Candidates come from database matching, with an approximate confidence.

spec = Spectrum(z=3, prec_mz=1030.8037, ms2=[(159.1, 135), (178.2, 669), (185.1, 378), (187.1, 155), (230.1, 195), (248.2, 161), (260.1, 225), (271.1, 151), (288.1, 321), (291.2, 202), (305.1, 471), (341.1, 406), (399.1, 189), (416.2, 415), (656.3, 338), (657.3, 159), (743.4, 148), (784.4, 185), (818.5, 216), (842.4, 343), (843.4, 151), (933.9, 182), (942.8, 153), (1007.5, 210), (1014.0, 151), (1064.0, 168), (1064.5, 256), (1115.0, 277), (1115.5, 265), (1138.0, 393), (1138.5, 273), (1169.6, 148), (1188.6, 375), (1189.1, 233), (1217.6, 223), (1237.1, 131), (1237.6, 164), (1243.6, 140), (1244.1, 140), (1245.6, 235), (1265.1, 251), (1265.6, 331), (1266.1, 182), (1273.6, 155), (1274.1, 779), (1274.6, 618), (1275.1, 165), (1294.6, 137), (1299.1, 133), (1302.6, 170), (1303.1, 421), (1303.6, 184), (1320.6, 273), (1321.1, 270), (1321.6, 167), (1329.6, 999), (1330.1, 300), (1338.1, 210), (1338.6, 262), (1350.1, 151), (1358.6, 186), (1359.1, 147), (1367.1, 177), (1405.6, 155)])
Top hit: not identified

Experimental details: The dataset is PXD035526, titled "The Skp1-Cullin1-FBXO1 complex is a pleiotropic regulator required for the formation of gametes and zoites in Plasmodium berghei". The specimen is from Plasmodium berghei anka. Fragment tolerance: 0.5 m/z.